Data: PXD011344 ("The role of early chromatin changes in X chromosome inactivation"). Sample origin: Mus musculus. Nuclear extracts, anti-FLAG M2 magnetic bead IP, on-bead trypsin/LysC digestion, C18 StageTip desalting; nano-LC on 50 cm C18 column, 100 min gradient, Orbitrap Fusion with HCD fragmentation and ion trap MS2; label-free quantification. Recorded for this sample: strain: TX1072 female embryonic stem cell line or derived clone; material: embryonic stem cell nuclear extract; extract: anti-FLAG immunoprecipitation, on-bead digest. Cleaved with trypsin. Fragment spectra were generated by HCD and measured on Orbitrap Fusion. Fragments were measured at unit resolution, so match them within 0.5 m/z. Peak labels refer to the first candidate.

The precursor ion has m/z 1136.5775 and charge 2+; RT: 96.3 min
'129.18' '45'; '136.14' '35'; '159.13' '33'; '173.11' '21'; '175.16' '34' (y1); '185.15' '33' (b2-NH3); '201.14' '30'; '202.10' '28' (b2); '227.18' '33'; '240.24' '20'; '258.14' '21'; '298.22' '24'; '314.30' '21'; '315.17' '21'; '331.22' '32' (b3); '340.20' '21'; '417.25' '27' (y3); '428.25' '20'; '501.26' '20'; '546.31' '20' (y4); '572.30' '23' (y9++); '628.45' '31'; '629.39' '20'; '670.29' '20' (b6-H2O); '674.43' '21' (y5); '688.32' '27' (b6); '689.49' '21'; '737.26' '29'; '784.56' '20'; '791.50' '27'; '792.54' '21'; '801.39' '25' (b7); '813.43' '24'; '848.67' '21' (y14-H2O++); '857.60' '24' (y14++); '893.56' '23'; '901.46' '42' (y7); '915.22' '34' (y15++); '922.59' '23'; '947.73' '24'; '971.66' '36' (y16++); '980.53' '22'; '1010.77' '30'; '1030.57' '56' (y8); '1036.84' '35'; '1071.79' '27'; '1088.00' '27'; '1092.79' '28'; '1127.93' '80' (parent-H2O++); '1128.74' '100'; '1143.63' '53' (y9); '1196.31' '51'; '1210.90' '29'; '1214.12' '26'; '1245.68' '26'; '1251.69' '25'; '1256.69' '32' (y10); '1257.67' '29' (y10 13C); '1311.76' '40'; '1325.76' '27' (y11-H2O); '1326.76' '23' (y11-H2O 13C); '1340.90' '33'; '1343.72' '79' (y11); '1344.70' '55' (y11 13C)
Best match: NSEIDELKSLIENLQENQR
Conf.: 99%
Modifications: none; Formula: C94H158N28O37; Calculated mass: 2271.1343 Da; Error: +2.7 ppm; Matched intensity: 44%; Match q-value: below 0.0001; Protein: Pericentrin (Pcnt, P48725); Protein's organism: Mus musculus; Order not shown by the fragments: N1-S2, N13-L14, N17-Q18